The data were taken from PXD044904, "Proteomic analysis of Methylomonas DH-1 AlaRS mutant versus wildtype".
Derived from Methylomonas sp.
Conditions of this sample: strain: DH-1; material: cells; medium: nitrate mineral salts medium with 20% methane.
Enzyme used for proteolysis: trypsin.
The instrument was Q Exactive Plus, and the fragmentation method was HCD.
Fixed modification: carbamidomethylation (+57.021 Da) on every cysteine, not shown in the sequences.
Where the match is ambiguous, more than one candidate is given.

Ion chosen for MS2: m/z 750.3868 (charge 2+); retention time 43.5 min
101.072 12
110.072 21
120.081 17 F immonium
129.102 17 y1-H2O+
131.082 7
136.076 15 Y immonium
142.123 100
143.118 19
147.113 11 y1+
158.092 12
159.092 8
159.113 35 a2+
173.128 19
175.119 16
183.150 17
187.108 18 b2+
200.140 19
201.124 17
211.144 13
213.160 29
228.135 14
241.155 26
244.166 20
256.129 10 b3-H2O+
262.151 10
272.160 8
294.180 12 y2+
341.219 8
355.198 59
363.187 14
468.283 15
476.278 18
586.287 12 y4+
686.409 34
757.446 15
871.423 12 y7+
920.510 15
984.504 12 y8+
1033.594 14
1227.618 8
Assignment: SVSLELGEVYEFK
Confidence: very strong
PTMs: none
Formula: C69H106N14O23
Bond coverage: 6 of 12
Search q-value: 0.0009
Observed mass: 1498.759 Da
Stretches of unproven order: S1-V2, S3-E5, G7-V9, Y10-E11